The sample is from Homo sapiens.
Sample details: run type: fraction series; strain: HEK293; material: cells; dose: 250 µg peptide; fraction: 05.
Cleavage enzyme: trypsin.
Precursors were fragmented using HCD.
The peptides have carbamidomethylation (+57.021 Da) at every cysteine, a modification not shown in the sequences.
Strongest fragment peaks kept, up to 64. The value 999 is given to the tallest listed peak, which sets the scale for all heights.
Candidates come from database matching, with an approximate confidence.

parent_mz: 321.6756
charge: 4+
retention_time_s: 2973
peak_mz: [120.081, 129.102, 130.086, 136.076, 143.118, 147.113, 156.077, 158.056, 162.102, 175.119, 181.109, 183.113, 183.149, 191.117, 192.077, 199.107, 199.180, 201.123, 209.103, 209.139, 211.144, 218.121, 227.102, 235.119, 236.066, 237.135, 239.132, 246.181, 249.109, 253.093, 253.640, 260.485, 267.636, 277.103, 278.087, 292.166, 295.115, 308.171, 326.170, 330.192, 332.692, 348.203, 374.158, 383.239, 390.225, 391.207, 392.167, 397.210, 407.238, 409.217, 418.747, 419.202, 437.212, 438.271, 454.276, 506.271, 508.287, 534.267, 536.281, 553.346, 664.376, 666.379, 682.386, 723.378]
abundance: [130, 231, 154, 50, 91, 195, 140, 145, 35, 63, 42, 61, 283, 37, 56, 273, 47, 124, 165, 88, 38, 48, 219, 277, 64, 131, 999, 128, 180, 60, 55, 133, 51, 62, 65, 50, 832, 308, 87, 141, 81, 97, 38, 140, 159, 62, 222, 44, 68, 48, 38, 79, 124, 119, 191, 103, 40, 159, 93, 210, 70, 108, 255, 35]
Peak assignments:
147.113  y1 +K
246.181  y2 +V
383.239  y3 +H
454.276  y4 +A
553.346  y5 +V
682.386  y6 +E
390.225  y7^2 +P
260.485  y7^3
129.102  y1-H2O
130.086  y1-NH3
664.376  y6-H2O
332.692  y6-H2O^2
Top candidate: (ac)-DHPLPEVAHVK
P(correct): 0.90
Could also be: nothing close
Mass error: +4.9 ppm; Bond coverage: 7 of 10; Species: Homo sapiens